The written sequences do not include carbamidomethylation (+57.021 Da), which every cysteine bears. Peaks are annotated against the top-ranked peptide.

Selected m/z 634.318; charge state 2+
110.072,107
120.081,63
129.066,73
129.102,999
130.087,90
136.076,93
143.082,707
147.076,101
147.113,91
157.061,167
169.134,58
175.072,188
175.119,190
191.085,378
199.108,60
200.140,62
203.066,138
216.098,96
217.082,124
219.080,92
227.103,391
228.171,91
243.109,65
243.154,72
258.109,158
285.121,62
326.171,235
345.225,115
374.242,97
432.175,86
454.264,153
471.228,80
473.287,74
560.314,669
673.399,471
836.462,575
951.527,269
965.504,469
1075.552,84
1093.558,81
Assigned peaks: 136.076 = imm Y, 147.076 = a2, 157.061 = b2-H2O, 175.072 = b2, 175.119 = y1, 216.098 = int(SQ), 258.109 = int(QE), 285.121 = b3-H2O, 345.225 = y3, 432.175 = b4, 473.287 = y4, 560.314 = y5, 673.399 = y6, 836.462 = y7, 965.504 = y8, 1075.552 = y9-H2O, 1093.558 = y9
Suggested sequence: SSQEYISQGLR (0.99)
Modifications: none
Molecular formula: C53H86N16O20
Theoretical neutral mass: 1266.6204 Da
Cleavages seen: 8 of 10
Protein's organism: Brachypodium distachyon
Observed mass: 1266.621 Da
Specificity: one end was not made by the enzyme
Order taken from the database: G9-L10

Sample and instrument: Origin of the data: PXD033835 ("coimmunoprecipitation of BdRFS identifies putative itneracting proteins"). The sample was taken from Brachypodium distachyon. Recorded for this sample: material: leaf; health: healthy; extract: co-immunoprecipitation eluate, in-gel trypsin digest. The peptides result from digestion with trypsin. The mass spectrometer was Q Exactive HF. Fragment m/z values are singly charged equivalents where a charge could be assigned, and as recorded otherwise.